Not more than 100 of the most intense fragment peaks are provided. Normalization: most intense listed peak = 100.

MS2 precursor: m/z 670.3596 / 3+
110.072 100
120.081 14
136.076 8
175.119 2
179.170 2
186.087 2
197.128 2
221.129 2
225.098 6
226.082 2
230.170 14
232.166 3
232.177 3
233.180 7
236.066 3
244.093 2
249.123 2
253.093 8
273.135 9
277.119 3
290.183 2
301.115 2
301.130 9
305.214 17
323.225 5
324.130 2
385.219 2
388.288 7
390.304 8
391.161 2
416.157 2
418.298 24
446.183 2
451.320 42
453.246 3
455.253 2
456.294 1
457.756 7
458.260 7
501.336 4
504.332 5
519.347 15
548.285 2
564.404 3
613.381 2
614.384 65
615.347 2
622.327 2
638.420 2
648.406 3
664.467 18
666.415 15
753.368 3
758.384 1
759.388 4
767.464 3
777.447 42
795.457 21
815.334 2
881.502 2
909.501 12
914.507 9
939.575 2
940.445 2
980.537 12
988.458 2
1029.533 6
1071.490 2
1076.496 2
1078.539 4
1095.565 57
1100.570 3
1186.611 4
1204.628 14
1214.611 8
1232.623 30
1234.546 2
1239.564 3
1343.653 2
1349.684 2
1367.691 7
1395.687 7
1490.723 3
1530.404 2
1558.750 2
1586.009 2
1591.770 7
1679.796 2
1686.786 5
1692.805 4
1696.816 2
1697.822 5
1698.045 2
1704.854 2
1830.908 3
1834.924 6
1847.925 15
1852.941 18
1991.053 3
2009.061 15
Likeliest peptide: [+304.2071]-ITFENADHYYK[+304.2071] - 0.99
Modified residues: a TMTpro tag on the N-terminus and a TMTpro tag on K11; Elemental formula: C81[13C]14H139N17[15N]4O26; Theoretical neutral mass: 2008.0551 Da; Precursor mass error: +0.9 ppm; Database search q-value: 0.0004; Source protein: Alpha-2-macroglobulin-like (LOC103048567, A0A9F5J193); Position in protein: 374-384; Organism: Python bivittatus; Observed mass: 2008.057 Da
Peak labels: 451.320 -> y1+, 614.384 -> y2+, 777.447 -> y3+, 914.507 -> y4+, 457.756 -> y4++, 1029.533 -> y5+, 1100.570 -> y6+, 1214.611 -> y7+, 1343.653 -> y8+, 1490.723 -> y9+, 1591.770 -> y10+, 418.298 -> b1+, 519.347 -> b2+, 666.415 -> b3+, 795.457 -> b4+, 909.501 -> b5+, 980.537 -> b6+, 1095.565 -> b7+, 1232.623 -> b8+, 1395.687 -> b9+, 1558.750 -> b10+, 501.336 -> b2-H2O+, 648.406 -> b3-H2O+, 1078.539 -> b7-NH3+, 390.304 -> a1+, 638.420 -> a3+, 767.464 -> a4+, 881.502 -> a5+, 1204.628 -> a8+, 1367.691 -> a9+, 2009.061 -> prec+, 186.087 -> int NA, 221.129 -> int TF-CO, 225.098 -> int DH-CO, 226.082 -> int EN-H2O, 244.093 -> int EN, 249.123 -> int TF, 253.093 -> int DH, 273.135 -> int HY-CO, 277.119 -> int FE, 301.115 -> int NAD, 301.130 -> int HY, 324.130 -> int ADH, 391.161 -> int FEN, 416.157 -> int DHY, 110.072 -> immonium H, 120.081 -> immonium F, 136.076 -> immonium Y, 305.214 -> tag ion, 458.260 -> y4++ 13C

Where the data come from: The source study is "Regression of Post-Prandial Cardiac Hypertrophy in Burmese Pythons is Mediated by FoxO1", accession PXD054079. Material from Python bivittatus was analysed. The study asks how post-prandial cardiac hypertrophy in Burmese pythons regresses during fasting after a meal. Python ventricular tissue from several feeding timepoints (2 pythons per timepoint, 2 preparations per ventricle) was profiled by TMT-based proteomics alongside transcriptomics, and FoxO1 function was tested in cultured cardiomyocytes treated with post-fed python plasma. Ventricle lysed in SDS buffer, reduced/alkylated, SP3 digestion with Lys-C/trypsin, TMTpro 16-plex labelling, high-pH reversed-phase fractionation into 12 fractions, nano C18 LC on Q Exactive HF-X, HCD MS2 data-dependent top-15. Sample details: material: heart ventricle tissue; mixed: pooled feeding timepoints (TMT multiplex). The peptides come from proteins digested with trypsin. Acquisition instrument: Q Exactive HF-X. Fragment peaks have been charge-reduced to 1+ wherever their charge could be determined.